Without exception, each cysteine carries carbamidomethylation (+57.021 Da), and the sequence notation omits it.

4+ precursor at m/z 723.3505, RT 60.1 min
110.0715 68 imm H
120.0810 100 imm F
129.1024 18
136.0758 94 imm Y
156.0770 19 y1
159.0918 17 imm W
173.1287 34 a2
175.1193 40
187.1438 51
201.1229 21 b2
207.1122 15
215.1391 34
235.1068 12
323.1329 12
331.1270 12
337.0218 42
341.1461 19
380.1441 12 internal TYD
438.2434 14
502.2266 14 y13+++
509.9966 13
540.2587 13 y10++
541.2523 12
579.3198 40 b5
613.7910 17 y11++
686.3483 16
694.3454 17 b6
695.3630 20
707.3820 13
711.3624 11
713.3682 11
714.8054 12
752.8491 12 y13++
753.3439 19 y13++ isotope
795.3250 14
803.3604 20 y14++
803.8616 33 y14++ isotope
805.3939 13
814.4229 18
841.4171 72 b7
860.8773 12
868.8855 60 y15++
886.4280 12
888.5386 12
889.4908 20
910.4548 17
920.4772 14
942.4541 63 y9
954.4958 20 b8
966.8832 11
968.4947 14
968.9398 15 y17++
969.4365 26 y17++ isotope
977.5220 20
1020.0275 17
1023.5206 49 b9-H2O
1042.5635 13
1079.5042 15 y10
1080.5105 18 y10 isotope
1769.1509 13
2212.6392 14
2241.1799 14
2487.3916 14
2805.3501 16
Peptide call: ISQHLDFISIMTYDFHGAWRGTTGH
Confidence: confident, 99%
Formula: C131H188N36O37S; Calculated monoisotopic mass: 2889.3657 Da; Precursor error: +2.5 ppm; Share of listed intensity explained: 57%; Bonds covered: 12 of 24; From protein: Chitinase-3-like protein 1 (CHI3L1, P36222); Species: Homo sapiens; Measured neutral mass: 2889.373 Da; Order taken from the database: I1-S2, Q3-L5, S9-I10, Y13-D14, G17-G24

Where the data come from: The sample under study is from Homo sapiens. Fragmentation was done with HCD.